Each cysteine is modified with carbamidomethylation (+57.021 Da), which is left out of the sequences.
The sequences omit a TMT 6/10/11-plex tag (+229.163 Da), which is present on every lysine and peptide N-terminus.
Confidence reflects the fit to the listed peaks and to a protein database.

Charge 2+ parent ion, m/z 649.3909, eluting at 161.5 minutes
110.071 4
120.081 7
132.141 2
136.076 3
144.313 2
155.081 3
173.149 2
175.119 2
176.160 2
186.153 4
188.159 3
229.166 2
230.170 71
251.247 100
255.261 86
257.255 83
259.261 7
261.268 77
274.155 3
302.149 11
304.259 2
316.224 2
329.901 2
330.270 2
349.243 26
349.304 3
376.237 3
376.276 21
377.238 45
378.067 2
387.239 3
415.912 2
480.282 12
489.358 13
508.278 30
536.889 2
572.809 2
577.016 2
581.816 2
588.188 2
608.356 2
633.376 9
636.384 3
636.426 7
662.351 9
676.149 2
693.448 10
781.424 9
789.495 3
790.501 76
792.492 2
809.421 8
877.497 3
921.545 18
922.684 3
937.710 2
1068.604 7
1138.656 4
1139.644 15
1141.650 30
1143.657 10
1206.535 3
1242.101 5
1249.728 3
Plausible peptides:
#1 FMPGFLK - 99%
Mods: only the fixed ones
Elemental formula: C58[13C]8H102N10[15N]2O12S
Monoisotopic mass: 1296.7670 Da
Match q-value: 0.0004
Protein: Inorganic pyrophosphatase (MGAL_10B029702, A0A8B6HD25)
Organism: Mytilus galloprovincialis
Precursor neutral mass: 1296.767 Da
Ions assigned: 120.081 [imm(F)]; 230.170 [tag ion]; 302.149 [PGF internal]; 349.243 [a1]; 376.276 [y1]; 377.238 [b1]; 387.239 [y5-NH3(2+)]; 480.282 [a2]; 489.358 [y2]; 508.278 [b2]; 636.426 [y3]; 662.351 [b4]; 693.448 [y4]; 781.424 [a5]; 790.501 [y5]; 809.421 [b5]; 921.545 [y6]

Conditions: The sample was taken from Mytilus galloprovincialis. The digestion used trypsin. MS used: LTQ Orbitrap Elite.